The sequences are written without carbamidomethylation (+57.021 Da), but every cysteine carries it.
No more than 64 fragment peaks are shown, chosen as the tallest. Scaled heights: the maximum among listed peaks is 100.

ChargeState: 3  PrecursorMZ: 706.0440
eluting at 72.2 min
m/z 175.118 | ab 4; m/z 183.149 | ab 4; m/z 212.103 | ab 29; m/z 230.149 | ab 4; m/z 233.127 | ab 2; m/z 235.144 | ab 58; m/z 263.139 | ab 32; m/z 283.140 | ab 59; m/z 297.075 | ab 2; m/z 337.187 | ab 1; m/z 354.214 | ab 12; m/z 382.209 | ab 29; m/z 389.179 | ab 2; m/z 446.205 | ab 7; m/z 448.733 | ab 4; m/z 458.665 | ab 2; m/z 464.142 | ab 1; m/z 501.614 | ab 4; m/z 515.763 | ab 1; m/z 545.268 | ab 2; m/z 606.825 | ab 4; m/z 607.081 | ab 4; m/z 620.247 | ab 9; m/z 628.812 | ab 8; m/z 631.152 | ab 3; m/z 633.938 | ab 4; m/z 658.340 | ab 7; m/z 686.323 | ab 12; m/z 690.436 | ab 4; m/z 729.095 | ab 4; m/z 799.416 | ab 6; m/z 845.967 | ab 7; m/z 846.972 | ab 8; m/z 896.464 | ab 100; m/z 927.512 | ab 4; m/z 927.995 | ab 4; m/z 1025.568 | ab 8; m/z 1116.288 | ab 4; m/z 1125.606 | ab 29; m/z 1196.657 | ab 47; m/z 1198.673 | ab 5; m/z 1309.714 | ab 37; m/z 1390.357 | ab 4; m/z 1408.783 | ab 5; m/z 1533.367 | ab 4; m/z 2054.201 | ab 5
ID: VYYPNAVLATKPISNYFR [99%]
Modified residues: none
Elemental formula: C101H150N24O26
Error: -2.4 ppm
Matched intensity: 79%
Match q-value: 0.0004
Stretches of unproven order: V1-Y2, P4-A6, T10-K11, S14-F17
Assigned peaks: 175.118 (y1), 212.103 (int. PN), 230.149 (int. TK), 235.144 (a2), 263.139 (b2), 283.140 (int. PNA), 382.209 (int. PNAV), 446.205 (int. YPNA), 448.733 (y7++), 686.323 (y5), 799.416 (y6), 845.967 (y15++), 896.464 (y7), 927.512 (y16++), 1125.606 (y9), 1196.657 (y10), 1309.714 (y11), 1408.783 (y12)

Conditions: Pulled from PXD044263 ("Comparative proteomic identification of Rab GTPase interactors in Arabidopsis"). Sampled organism(s): Arabidopsis thaliana. Recorded for this sample: strain: Col-0; material: roots; treatment: naphthyl acetic acid; dose: 5 µM; time: 3 days after treatment (17 days growth); medium: 0.3x Murashige and Skoog, 1% sucrose, liquid; extract: anti-GFP co-immunoprecipitation of crosslinked microsomes. The digest was prepared with trypsin. The mass spectrometer was Q Exactive.